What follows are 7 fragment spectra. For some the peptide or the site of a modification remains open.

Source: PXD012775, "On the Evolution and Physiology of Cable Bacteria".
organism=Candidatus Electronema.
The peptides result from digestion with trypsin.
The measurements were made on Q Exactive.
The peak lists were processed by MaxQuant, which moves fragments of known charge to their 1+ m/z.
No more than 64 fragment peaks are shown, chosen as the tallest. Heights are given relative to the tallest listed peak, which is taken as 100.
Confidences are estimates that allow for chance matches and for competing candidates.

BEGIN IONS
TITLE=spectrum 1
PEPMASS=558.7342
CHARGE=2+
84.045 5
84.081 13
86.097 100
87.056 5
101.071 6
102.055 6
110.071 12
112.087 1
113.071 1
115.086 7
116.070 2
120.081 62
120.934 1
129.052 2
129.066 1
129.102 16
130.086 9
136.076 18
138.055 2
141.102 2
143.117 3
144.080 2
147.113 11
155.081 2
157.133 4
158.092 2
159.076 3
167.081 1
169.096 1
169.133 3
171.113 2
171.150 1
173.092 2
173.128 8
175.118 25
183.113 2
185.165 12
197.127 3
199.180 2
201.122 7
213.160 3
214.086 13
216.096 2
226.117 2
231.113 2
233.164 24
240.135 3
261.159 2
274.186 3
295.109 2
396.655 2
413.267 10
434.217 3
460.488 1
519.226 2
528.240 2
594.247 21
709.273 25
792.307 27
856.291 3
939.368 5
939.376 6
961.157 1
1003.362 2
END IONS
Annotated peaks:
y1 +R 175.118
y2 +V 274.186
y3 +C(cam) 434.217
y4 +C(cam) 594.247
y5 +D 709.273
b2 +IF 261.159
y1-NH3 158.092
y6-CH4SO 792.307
y7-CH4SO 939.376
a2 233.164
internal-FM(ox) 295.109
imm(L/I) 86.097
imm(R-NH3) 112.087
imm(F) 120.081
Ranked matches:
1. IFM(ox)DC(cam)C(cam)VR (very strong)
Calculated monoisotopic mass: 1115.4562 Da
Mass error: -2.1 ppm
Source protein: Sulfite reductase-associated electron transfer protein DsrK (CDV28_10310, A0A521G4G3)

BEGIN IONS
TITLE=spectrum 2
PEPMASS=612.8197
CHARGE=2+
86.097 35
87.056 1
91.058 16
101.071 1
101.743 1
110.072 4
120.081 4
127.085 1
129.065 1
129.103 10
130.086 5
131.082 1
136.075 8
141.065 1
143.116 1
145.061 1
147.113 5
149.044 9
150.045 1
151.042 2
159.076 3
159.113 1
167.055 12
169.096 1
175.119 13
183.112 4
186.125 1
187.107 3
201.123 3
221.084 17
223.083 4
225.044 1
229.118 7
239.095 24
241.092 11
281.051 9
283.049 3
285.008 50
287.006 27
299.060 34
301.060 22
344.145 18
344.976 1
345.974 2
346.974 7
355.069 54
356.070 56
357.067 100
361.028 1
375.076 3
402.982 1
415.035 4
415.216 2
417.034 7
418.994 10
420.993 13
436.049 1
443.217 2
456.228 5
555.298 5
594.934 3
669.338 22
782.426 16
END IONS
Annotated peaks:
y1 +R 175.119
y4 +SGH 456.228
y5 +V 555.298
y6 +N 669.338
y7 +I 782.426
b2 +LD 229.118
b3 +D 344.145
b4 +V 443.217
a2 201.123
a4 415.216
imm(L/I) 86.097
imm(N) 87.056
imm(H) 110.072
Ranked matches:
1. LDDVINVSGHR (very strong)
Calculated monoisotopic mass: 1223.6258 Da
Mass error: -0.8 ppm
Source protein: Acetyl-coenzyme A synthetase (acsA, A0A521FZI6)

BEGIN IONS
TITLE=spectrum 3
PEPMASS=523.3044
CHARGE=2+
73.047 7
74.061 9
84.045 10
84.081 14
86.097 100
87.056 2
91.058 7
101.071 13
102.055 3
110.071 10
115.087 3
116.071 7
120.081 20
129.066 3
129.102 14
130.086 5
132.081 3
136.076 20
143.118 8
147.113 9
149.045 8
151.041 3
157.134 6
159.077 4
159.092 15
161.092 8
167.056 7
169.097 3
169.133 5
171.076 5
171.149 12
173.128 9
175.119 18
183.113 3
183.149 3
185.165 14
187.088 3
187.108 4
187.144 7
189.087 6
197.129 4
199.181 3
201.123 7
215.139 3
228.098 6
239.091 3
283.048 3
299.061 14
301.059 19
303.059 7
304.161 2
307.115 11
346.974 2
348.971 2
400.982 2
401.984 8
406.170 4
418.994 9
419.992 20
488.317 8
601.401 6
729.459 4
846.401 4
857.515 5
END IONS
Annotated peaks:
y1 +R 175.119
y4 +LSL 488.317
y5 +I 601.401
y6 +Q 729.459
y8 +GA 857.515
b2 +TS 189.087
b2-H2O 171.076
b3-H2O 228.098
a1 74.061
a2 161.092
imm(Q-NH3) 84.045
imm(L/I) 86.097
imm(Q) 101.071
Ranked matches:
1. TSGAQILSLR (very strong)
Calculated monoisotopic mass: 1044.5928 Da
Mass error: +1.4 ppm
Source protein: Uncharacterized protein (CDV28_11915, A0A521G123)

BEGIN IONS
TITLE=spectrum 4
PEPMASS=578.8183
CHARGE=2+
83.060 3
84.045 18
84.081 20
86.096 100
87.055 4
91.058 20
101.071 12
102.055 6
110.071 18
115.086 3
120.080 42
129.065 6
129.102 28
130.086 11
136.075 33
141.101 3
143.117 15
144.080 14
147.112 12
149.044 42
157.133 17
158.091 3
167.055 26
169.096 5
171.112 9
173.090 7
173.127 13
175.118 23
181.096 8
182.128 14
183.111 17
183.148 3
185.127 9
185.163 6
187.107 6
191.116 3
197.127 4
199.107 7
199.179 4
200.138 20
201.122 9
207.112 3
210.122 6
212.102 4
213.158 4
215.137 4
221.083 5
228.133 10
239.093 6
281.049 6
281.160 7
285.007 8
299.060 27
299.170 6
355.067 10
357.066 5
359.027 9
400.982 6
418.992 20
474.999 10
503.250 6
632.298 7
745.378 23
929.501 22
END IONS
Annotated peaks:
y1 +R 175.118
y4 +EAQ 503.250
y5 +E 632.298
y6 +L 745.378
y8 +AI 929.501
b2 +QV 228.133
b3 +A 299.170
y1-NH3 158.091
b2-H2O 210.122
b3-H2O 281.160
a1 101.071
a2 200.138
imm(E-H2O) 84.045
imm(L/I) 86.096
imm(E) 102.055
Ranked matches:
1. QVAILEEAQR (very strong)
Calculated monoisotopic mass: 1155.6248 Da
Mass error: -2.4 ppm
Source protein: Chromosome segregation ATPase (CDV28_11223, A0A521G200)

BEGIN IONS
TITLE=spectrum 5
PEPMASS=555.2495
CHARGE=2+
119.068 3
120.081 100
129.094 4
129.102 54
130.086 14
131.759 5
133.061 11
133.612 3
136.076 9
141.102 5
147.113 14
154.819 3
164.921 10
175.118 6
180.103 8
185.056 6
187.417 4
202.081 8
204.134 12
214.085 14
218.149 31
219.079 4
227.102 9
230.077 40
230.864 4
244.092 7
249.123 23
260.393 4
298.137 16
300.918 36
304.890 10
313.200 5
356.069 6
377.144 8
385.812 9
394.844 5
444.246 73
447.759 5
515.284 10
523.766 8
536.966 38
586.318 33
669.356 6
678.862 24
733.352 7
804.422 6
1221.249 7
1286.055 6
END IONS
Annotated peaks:
y1 +K 147.113
y2 +A 218.149
y4 +PE 444.246
y5 +A 515.284
y6 +A 586.318
y7 +M(ox) 733.352
b2 +DN 230.077
b3 +F 377.144
y1-H2O 129.102
y1-NH3 130.086
y7-CH4SO 669.356
a2 202.081
internal-M(ox)A 219.079
internal-PE 227.102
internal-APE 298.137
imm(F) 120.081
Ranked matches:
1. DNFM(ox)AAPEAK (very strong)
Calculated monoisotopic mass: 1108.4859 Da
Mass error: -1.3 ppm
Source protein: ATP-dependent Clp protease proteolytic subunit (clpP, A0A521FZ71)

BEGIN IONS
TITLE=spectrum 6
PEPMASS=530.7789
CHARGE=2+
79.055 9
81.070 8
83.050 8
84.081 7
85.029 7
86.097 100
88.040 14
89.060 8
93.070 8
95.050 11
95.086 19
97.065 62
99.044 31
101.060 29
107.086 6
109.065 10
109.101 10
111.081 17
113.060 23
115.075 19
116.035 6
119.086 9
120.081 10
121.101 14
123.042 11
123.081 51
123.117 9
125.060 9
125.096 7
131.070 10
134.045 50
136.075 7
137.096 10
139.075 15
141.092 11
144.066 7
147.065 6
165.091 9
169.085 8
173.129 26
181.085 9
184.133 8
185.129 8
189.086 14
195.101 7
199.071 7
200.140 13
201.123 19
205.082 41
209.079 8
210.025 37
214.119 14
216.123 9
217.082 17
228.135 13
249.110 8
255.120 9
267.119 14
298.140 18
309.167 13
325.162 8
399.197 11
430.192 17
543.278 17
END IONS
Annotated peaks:
b2 +SI 201.123
a2 173.129
imm(L/I) 86.097
imm(Y) 136.075
Ranked matches:
1. SIASAVHYGR (weak)

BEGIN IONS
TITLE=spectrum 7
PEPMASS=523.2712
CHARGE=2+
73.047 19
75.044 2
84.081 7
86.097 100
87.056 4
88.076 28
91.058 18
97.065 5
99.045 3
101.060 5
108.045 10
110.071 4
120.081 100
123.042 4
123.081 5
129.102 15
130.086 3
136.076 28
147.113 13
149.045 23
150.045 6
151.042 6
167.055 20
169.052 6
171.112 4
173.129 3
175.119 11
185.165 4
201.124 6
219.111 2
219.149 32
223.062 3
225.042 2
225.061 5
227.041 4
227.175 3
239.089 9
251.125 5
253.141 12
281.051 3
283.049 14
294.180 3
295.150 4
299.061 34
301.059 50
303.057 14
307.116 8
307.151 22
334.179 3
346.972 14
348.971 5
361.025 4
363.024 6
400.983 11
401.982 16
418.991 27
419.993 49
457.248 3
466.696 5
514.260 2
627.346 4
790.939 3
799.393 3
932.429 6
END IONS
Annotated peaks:
y1 +K 147.113
y2 +F 294.180
y3 +Y 457.248
y4 +G 514.260
y5 +L 627.346
y7 +GD 799.393
y1-H2O 129.102
y1-NH3 130.086
a2 219.149
imm(K-NH3) 84.081
imm(L/I) 86.097
imm(F) 120.081
imm(Y) 136.076
Ranked matches:
1. FVGDLGYFK (very strong)
Calculated monoisotopic mass: 1044.5280 Da
Mass error: -0.2 ppm
Source protein: Outer membrane protein beta-barrel domain-containing protein (CDV28_11333, A0A521G1W0)